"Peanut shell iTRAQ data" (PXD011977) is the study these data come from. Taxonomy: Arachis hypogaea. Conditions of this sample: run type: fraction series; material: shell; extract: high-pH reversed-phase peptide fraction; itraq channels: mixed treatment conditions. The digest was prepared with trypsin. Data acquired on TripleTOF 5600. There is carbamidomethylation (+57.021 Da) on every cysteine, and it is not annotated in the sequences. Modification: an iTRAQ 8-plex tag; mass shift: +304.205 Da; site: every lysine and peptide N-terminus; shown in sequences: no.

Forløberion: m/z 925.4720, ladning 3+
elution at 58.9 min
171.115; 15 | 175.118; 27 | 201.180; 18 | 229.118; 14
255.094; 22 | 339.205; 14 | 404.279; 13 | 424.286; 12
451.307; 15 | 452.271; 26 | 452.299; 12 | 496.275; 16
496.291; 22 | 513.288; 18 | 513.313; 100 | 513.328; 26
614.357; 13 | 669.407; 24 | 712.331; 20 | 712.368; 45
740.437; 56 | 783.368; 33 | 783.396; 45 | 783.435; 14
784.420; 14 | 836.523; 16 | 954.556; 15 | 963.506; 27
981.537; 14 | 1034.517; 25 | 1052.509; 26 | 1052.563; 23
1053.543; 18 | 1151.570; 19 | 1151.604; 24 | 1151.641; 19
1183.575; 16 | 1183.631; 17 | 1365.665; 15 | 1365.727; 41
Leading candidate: FMEAPTAVVDILNDDVAGVPLQR
ID confidence: 90%
Alternative assignments: n/a
Share of listed intensity explained: 49%; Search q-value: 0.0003; Source protein: RNase H type-1 domain-containing protein (Ahy_B10g100557, A0A444WX62); Protein positions: 782-804; Protein's organism: Arachis hypogaea; Measured neutral mass: 2773.394 Da
Assigned peaks: 513.313 y4 | 740.437 y7 | 783.396 b4 | 712.368 b3 | 1365.727 b10 | 175.118 y1 | 963.506 b6-H2O | 1034.517 b7-H2O | 669.407 y6 | 1151.604 b8 | 496.291 y4-NH3 | 229.118 DI internal | 424.286 a1